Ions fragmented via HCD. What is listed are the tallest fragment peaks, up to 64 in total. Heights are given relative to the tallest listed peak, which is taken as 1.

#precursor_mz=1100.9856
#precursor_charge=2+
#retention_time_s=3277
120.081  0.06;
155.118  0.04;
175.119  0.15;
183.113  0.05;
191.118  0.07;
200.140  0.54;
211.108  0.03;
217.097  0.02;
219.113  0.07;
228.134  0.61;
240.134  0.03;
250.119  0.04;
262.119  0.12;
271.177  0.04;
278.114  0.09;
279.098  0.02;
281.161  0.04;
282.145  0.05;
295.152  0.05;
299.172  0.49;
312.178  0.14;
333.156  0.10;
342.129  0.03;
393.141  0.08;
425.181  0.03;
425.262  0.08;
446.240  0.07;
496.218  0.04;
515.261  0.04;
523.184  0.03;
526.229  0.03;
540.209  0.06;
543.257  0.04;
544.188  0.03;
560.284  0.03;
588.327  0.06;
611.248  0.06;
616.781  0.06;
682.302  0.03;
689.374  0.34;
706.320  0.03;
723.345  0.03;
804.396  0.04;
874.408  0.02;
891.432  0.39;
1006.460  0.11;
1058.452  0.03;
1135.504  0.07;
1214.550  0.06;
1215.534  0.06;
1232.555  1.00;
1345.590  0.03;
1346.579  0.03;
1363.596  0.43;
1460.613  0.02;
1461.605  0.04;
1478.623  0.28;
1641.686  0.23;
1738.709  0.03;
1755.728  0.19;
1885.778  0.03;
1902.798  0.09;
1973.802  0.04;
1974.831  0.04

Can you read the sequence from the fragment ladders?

Precursor m/z 1100.9856, charge 2+, neutral mass 2199.957 Da.

y series | from C-terminus | start H2O + H+ (19.018):
y1 175.119: +156.101 = R
y2 312.178: +137.059 = H
y3 425.262: +113.084 = L/I
y4 588.327: +163.065 = Y
y5 689.374: +101.047 = T
y6 804.396: +115.022 = D
y7 891.432: +87.036 = S
y8 1006.460: +115.028 = D
y9 1135.504: +129.044 = E
y10 1232.555: +97.051 = P
y11 1363.596: +131.041 = M
y12 1478.623: +115.027 = D
y13 1641.686: +163.063 = Y
y14 1755.728: +114.042 = N
y15 1902.798: +147.070 = F
Step from the final y ion to the whole peptide (MH+): 298.17 = a stretch that the mass alone does not identify

The b series is read from the N-terminus and starts from a proton (1.007):
b2 228.134: +227.127 = a gap that could be A + R, or L/I + N, or Q + V
b3 299.172: +71.038 = A
b4 446.240: +147.068 = F
b5 560.284: +114.044 = N
b6 723.345: +163.061 = Y

These steps get as far as [gap 227.127]AFNYDMPEDSDTYLHR, leaving the gaps open. Leu and Ile weigh the same, so both are written L.

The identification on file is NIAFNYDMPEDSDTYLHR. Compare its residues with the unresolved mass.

The gap of 227.127 is NI, calculated 227.127.
The peptide's calculated mass is 2199.953 Da.

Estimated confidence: 0.99
Interpreted peaks: 120.081: imm(F); 175.119: y1; 191.118: internal-AF-CO; 200.140: a2; 211.108: b2-NH3; 219.113: internal-AF; 228.134: b2; 250.119: internal-NY-CO; 262.119: internal-FN; 271.177: a3; 278.114: internal-NY; 279.098: internal-YD; 281.161: b3-H2O; 282.145: b3-NH3; 295.152: y2-NH3; 299.172: b3; 312.178: y2; 333.156: internal-AFN; 342.129: internal-PED; 393.141: internal-NYD; 425.181: internal-FNY; 425.262: y3; 446.240: b4; 496.218: internal-AFNY; 515.261: internal-TYLH; 540.209: internal-FNYD; 543.257: b5-NH3; 544.188: internal-PEDSD; 560.284: b5; 588.327: y4; 616.781: y10++; 682.302: y11++; 689.374: y5; 706.320: b6-NH3; 723.345: b6; 804.396: y6; 874.408: y7-NH3; 891.432: y7; 1006.460: y8; 1135.504: y9; 1214.550: y10-H2O; 1215.534: y10-NH3; 1232.555: y10; 1345.590: y11-H2O; 1346.579: y11-NH3; 1363.596: y11; 1460.613: y12-H2O; 1461.605: y12-NH3; 1478.623: y12; 1641.686: y13; 1738.709: y14-NH3; 1755.728: y14; 1885.778: y15-NH3; 1902.798: y15